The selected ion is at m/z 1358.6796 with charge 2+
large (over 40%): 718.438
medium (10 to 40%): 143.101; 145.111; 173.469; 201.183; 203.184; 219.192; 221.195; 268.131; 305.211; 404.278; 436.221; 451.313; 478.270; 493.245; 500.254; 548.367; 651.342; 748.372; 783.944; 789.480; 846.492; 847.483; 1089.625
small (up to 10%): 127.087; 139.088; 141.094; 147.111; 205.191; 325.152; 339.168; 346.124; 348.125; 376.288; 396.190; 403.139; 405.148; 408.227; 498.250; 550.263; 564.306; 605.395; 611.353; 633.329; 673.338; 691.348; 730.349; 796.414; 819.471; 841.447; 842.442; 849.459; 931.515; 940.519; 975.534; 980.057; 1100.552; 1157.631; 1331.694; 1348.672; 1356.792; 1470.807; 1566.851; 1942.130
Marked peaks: 451.313 is y1 +K[iTRAQ8plex], 611.353 is y2 +C[Carbamidomethyl], 841.447 is y4 +TE, 940.519 is y5 +V, 1100.552 is y6 +C[Carbamidomethyl], 404.278 is b1 +[iTRAQ8plex]-V, 564.306 is b2 +C[Carbamidomethyl], 651.342 is b3 +S, 847.483 is b5 +PV, 975.534 is b6 +Q, 633.329 is b3-H2O, 376.288 is a1, 819.471 is a5
First choice: [iTRAQ8plex]-VC[Carbamidomethyl]SPVQQEDVGIC[Carbamidomethyl]VTEC[Carbamidomethyl]K[iTRAQ8plex]
Confidence: firm
Mods: an iTRAQ 8-plex tag on the N-terminus, carbamidomethylation on C2, carbamidomethylation on C13, carbamidomethylation on C17 and an iTRAQ 8-plex tag on K18; Formula: C99[13C]14H190N30[15N]2O38S3; Monoisotopic mass: 2715.3491 Da; Precursor error: -1.7 ppm; Intensity explained: 18%; Neutral mass: 2715.345 Da

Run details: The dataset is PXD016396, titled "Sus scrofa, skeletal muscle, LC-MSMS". In terms of species, the sample is from Sus scrofa domesticus. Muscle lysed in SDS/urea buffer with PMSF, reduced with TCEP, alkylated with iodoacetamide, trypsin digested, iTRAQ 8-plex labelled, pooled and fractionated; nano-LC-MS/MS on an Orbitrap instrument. Conditions of this sample: run type: fraction series; strain: Duroc x Landrace x Large White crossbred; material: longissimus dorsi skeletal muscle; multiplexed diets: control (1.31% lysine), lysine deficiency (0.83% lysine), lysine rescue, pooled reference; fraction: 10. Cleaved with trypsin. Fragmentation: HCD; instrument: Orbitrap Fusion.